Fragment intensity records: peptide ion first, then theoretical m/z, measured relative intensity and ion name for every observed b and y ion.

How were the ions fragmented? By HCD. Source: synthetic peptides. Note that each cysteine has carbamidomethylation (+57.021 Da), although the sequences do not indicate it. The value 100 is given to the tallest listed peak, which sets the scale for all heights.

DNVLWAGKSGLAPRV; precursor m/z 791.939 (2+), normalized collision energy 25
230.077	47	b2
329.146	100	b3
371.240	32	y3
442.230	59	b4
442.277	13	y4
442.769	2	y9^2+
478.288	4	y10^2+
555.361	5	y5
571.327	53	y11^2+
612.383	20	y6
627.870	58	y12^2+
628.309	24	b5
677.404	23	y13^2+
699.415	42	y7
733.399	9	b14^2+
734.425	49	y14^2+
756.367	7	b7
827.510	16	y8
884.531	82	y9
955.568	87	y10
971.495	8	b9
1141.648	68	y11
1212.637	8	b12
1254.732	17	y12

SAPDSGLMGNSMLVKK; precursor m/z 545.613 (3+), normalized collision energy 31
147.113	23	y1
159.076	43	b2
275.208	31	y2
353.220	5	y6^2+
374.276	16	y3
410.241	4	y7^2+
438.752	12	y8^2+
487.360	18	y4
504.272	5	y9^2+
589.325	12	y11^2+
618.401	12	y5
632.841	42	y12^2+
690.355	43	y13^2+
705.433	20	y6
738.881	100	y14^2+
819.476	5	y7
876.497	46	y8
1007.538	36	y9
1379.702	4	y13

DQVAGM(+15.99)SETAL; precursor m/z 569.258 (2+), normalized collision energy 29
132.102	49	y1
203.139	38	y2
244.093	100	b2
304.187	10	y3
343.161	39	b3
414.198	14	b4
471.220	5	b5
618.255	17	b6
705.287	6	b7
724.318	2	y7
795.355	3	y8
834.330	7	b8
894.424	2	y9
935.378	10	b9
1006.415	4	b10

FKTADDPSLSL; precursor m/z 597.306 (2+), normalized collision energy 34
132.102	42	y1
219.134	100	y2
276.171	17	b2
332.218	3	y3
339.658	2	b6^2+
377.218	4	b3
388.185	3	b7^2+
431.701	2	b8^2+
448.255	2	b4
516.303	6	y5
531.759	1	b10^2+
563.282	10	b5
678.309	25	b6
746.357	5	y7
862.394	25	b8
975.478	14	b9
1062.510	3	b10

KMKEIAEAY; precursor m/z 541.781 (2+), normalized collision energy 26
182.081	94	y1
253.118	85	y2
260.143	5	b2
351.204	7	b6^2+
382.161	5	y3
388.238	7	b3
415.726	26	b7^2+
451.244	100	b8^2+
453.198	6	y4
517.280	6	b4
566.282	4	y5
630.364	22	b5
695.325	2	y6
701.401	41	b6
823.420	14	y7
830.444	88	b7
901.481	85	b8
954.460	28	y8

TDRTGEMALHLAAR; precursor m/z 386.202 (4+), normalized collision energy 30
175.119	30	y1
215.642	1	y4^2+
217.082	2	b2
246.156	9	y2
266.130	2	b5^2+
284.172	88	y5^2+
317.193	56	y3
330.651	2	b6^2+
340.714	19	y6^2+
373.183	5	b3
376.232	26	y7^2+
430.277	100	y4
441.753	22	y8^2+
442.575	16	y12^3+
480.917	57	y13^3+
531.252	16	b5
534.785	2	y10^2+
567.336	59	y5
585.308	2	y11^2+
660.295	14	b6
680.420	14	y6
751.457	9	y7
791.335	2	b7
862.372	3	b8
975.456	2	b9

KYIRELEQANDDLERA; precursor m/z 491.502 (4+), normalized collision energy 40
244.645	5	y4^2+
246.156	33	y2
292.166	4	b2
345.700	2	b5^2+
375.199	100	y3
402.242	13	b6^2+
405.250	2	b3
466.764	31	b7^2+
488.283	74	y4
530.793	17	b8^2+
561.351	2	b4
566.311	7	b9^2+
603.310	29	y5
623.333	3	b10^2+
680.846	2	b11^2+
690.393	6	b5
718.337	18	y6
803.477	7	b6
832.380	5	y7
932.520	23	b7
1060.579	4	b8
1131.616	1	b9

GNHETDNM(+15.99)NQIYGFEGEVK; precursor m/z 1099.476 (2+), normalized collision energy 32
147.113	28	y1
246.181	53	y2
309.131	61	b3
375.224	9	y3
432.245	62	y4
438.173	62	b4
539.221	26	b5
561.288	42	y5
579.217	7	b10^2+
654.248	27	b6
708.356	18	y6
765.378	97	y7
768.291	19	b7
915.326	9	b8
928.441	100	y8
1013.944	12	y17^2+
1029.369	11	b9
1041.525	34	y9
1157.428	23	b10
1169.584	9	y10
1270.512	19	b11
1283.627	15	y11
1433.575	13	b12
1490.596	7	b13
1544.705	5	y13
1760.780	7	y15
1889.822	6	y16

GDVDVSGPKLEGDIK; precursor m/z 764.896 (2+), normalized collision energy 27
147.113	31	y1
173.056	2	b2
260.197	100	y2
272.124	9	b3
387.151	41	b4
432.245	14	y4
486.219	19	b5
522.290	13	y10^2+
561.288	8	y5
571.824	33	y11^2+
573.251	8	b6
629.338	21	y12^2+
630.273	2	b7
635.302	2	b13^2+
674.372	6	y6
678.872	68	y13^2+
691.844	1	b14^2+
736.386	4	y14^2+
855.421	2	b9
899.520	19	y8
956.541	31	y9
968.505	8	b10
1043.573	71	y10
1097.547	19	b11
1142.642	9	y11
1257.668	11	y12
1269.596	97	b13
1382.680	19	b14

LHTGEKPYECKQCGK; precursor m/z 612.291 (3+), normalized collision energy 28
147.113	1	y1
204.134	2	y2
251.150	55	b2
352.198	9	b3
364.165	3	y3
390.678	4	y6^2+
463.740	2	b8^2+
492.223	3	y4
538.262	2	b5
585.258	7	y9^2+
649.305	6	y10^2+
666.357	1	b6
713.826	2	y11^2+
736.354	1	b12^2+
742.337	19	y12^2+
780.349	4	y6
792.861	100	y13^2+
816.369	1	b13^2+
844.880	2	b14^2+
861.390	4	y14^2+
909.392	2	y7
1055.516	1	b9
1072.455	2	y8
1169.508	10	y9

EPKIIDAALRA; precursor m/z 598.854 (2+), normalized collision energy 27
227.103	48	b2
246.156	4	y2
355.198	39	b3
359.240	1	y3
430.277	7	y4
468.282	57	b4
485.806	72	y9^2+
501.314	37	y5
554.330	13	b10^2+
581.366	18	b5
616.341	44	y6
696.393	15	b6
729.425	100	y7
767.430	3	b7
838.467	2	b8
842.509	65	y8
970.604	28	y9

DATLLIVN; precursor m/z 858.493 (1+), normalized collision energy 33
133.061	3	y1
232.129	14	y2
288.119	60	b3
401.203	100	b4
514.287	100	b5
627.371	13	b6